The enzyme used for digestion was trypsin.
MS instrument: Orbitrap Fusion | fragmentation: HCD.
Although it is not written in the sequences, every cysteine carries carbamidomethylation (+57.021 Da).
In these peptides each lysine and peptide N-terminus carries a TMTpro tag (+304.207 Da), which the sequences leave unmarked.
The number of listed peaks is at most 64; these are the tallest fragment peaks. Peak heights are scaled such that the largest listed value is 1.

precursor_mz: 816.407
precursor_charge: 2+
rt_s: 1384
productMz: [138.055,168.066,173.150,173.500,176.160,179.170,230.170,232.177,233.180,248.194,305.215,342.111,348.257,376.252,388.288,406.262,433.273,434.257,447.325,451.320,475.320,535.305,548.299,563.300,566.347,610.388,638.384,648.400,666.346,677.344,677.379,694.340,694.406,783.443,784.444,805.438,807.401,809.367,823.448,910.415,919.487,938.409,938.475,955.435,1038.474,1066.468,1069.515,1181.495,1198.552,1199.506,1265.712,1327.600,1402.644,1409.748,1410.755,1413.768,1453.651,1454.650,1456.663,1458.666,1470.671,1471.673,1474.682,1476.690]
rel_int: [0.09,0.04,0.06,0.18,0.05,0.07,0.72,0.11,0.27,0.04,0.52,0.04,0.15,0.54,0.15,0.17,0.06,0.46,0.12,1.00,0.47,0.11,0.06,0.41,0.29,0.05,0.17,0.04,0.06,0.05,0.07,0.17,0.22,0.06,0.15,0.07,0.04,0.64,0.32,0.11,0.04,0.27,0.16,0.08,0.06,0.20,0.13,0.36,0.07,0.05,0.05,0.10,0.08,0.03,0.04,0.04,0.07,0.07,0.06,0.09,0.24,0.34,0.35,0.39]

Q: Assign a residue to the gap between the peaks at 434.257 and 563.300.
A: The two peaks differ by 129.043; this matches glutamate (E), residue mass 129.043.

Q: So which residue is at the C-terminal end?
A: That is lysine (K).

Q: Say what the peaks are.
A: 305.215 intact tag | 406.262 a1 | 434.257 b1 | 451.320 y1 | 535.305 a2 | 563.300 b2 | 566.347 y2 | 666.346 a3 | 677.379 y3-NH3 | 694.340 b3 | 694.406 y3 | 805.438 y4-H2O | 807.401 precursor-H2O^2 | 809.367 b4 | 823.448 y4 | 910.415 a5 | 938.409 b5 | 938.475 y5 | 1038.474 a6 | 1066.468 b6 | 1069.515 y6 | 1181.495 b7 | 1198.552 y7

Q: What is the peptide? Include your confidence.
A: EEMDEQDK
Match confidence: very strong